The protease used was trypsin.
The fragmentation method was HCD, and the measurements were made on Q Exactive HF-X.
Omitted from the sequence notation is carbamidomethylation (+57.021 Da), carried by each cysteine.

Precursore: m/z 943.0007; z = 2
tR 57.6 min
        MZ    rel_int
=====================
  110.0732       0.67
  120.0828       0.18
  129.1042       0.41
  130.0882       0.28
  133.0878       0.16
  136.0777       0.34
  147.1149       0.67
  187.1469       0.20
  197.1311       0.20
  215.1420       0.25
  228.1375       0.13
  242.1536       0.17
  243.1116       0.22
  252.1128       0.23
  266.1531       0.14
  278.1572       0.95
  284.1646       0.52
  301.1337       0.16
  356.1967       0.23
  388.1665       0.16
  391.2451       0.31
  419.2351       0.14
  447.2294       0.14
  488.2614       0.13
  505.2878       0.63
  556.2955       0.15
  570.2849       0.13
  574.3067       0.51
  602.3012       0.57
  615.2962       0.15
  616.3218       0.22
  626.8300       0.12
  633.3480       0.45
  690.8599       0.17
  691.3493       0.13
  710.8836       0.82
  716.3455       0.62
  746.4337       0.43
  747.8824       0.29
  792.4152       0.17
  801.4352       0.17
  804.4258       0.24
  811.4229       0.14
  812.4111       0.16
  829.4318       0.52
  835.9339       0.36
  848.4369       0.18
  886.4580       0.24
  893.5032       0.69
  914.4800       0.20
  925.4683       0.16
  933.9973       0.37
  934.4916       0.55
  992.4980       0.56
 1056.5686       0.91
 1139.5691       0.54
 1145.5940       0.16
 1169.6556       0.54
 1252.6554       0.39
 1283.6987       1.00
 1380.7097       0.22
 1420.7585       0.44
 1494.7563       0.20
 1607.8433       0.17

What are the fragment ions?
147.1149 -> y(1) +K | 278.1572 -> y(2) +M | 391.2451 -> y(3) +L | 505.2878 -> y(4) +N | 633.3480 -> y(5) +Q | 746.4337 -> y(6) +L | 893.5032 -> y(7) +F | 1056.5686 -> y(8) +Y | 1169.6556 -> y(9) +L | 1283.6987 -> y(10) +N | 1420.7585 -> y(11) +H | 710.8836 -> y(11)^2+ | 792.4152 -> y(12)^2+ +Y | 835.9339 -> y(13)^2+ +S | 886.4580 -> y(14)^2+ +T | 215.1420 -> b(2) +LT | 602.3012 -> b(5) +SYH | 716.3455 -> b(6) +N | 829.4318 -> b(7) +L | 992.4980 -> b(8) +Y | 1139.5691 -> b(9) +F | 570.2849 -> b(9)^2+ | 1252.6554 -> b(10) +L | 626.8300 -> b(10)^2+ | 1380.7097 -> b(11) +Q | 690.8599 -> b(11)^2+ | 1494.7563 -> b(12) +N | 747.8824 -> b(12)^2+ | 1607.8433 -> b(13) +L | 804.4258 -> b(13)^2+ | 129.1042 -> y(1)-18 | 130.0882 -> y(1)-17 | 488.2614 -> y(4)-17 | 616.3218 -> y(5)-17 | 197.1311 -> b(2)-18 | 284.1646 -> b(3)-18 | 447.2294 -> b(4)-18 | 811.4229 -> b(7)-18 | 812.4111 -> b(7)-17 | 187.1469 -> a(2) | 574.3067 -> a(5) | 801.4352 -> a(7) | 933.9973 -> prec-18^2+ | 934.4916 -> prec-17^2+ | 228.1375 -> internal NL | 242.1536 -> internal LQ | 243.1116 -> internal QN | 252.1128 -> internal HN | 301.1337 -> internal YH | 356.1967 -> internal LQN | 388.1665 -> internal SYH | 110.0732 -> imm(H) | 120.0828 -> imm(F) | 136.0777 -> imm(Y)

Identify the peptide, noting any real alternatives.
LTSYHNLYFLQNLMK 99%

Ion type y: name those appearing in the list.
y1, y2, y3, y4, y5, y6, y7, y8, y9, y10, y11, y12, y13 and y14.

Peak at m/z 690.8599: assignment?
It is b(11)^2+ at m/z 690.8599: the first 11 residues (LTSYHNLYFLQ), charge 2+.